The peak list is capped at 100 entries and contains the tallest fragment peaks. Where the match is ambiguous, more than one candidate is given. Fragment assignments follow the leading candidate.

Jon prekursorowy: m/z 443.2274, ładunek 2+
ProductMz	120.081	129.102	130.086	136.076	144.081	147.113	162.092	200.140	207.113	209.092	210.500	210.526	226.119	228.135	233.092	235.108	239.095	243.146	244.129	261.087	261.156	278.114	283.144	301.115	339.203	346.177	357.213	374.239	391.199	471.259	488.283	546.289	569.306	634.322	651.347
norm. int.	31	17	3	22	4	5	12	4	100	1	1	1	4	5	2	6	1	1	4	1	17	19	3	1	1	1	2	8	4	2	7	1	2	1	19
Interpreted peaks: 120.081 Imm-F | 129.102 y_1-H2O | 130.086 y_1-NH3 | 136.076 Imm-Y | 147.113 y_1 | 200.140 internal NL-CO | 207.113 a_2 | 228.135 internal NL | 235.108 b_2 | 243.146 y_2-H2O | 244.129 y_2-NH3 | 261.156 y_2 | 278.114 internal YN | 357.213 y_3-NH3 | 374.239 y_3 | 391.199 y_6-NH3^2 | 471.259 y_4-NH3 | 488.283 y_4 | 634.322 y_5-NH3 | 651.347 y_5
Suggested sequence: SFYNLNK 99%
PTMs: none | Matched intensity: 88% | Cleavages seen: 5 of 6 | Protein: Enolase (eno, P37869) | Location: 424-430 | Organism: Bacillus subtilis | Termini: one end was not made by the enzyme

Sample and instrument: Organism of origin: Bacillus subtilis subsp. subtilis str. 168. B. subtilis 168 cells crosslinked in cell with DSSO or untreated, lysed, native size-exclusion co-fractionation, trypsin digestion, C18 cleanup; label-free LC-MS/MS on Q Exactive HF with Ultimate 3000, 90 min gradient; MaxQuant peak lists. Conditions of this sample: strain: 168. The sample was digested using trypsin.